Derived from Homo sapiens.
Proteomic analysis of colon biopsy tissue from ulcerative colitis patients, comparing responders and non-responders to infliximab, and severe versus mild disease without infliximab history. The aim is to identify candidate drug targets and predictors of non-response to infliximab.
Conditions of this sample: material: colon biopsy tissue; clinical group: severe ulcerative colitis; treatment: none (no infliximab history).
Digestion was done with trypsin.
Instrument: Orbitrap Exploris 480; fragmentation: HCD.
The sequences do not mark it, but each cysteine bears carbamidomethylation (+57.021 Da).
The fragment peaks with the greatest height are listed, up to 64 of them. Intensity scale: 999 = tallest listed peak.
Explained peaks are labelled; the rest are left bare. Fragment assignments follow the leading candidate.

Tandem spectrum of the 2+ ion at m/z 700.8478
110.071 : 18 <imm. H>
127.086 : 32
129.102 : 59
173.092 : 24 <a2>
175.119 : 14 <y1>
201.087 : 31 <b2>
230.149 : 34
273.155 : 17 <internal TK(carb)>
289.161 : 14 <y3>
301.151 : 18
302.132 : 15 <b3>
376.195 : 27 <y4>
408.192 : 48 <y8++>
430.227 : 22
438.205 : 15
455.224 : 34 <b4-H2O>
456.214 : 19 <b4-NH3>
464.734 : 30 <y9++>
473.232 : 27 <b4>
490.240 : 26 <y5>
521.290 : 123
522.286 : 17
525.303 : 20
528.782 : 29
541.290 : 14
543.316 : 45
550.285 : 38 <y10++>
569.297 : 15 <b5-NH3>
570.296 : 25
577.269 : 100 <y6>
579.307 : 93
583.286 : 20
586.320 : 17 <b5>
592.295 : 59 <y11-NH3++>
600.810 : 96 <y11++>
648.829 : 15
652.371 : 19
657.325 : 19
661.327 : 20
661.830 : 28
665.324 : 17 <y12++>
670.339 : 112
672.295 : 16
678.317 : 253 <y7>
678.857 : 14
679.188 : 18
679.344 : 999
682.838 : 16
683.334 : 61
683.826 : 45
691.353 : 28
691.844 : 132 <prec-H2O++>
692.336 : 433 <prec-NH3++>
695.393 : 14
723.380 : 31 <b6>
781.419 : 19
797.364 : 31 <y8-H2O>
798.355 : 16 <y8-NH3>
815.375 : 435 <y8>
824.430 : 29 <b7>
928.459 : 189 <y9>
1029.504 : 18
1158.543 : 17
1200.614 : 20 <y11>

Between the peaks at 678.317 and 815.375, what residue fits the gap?
Difference 137.058, in line with histidine (H) (residue mass 137.059).

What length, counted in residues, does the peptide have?
It has 13 residues.

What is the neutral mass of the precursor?
The m/z less the proton mass (1.00728), all multiplied by 2, is 1399.681 Da.

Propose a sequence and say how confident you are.
- AETK(carb)LHTSNSGGR - 90%

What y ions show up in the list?
y1, y3, y4, y5, y6, y7, y8, y9, y10, y11 and y12.

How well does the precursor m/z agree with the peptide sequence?
That is an error of +0.5 ppm, since the calculated m/z is 700.8475.

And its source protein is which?
Marginal zone B- and B1-cell-specific protein (MZB1, Q8WU39), residues 67 to 79.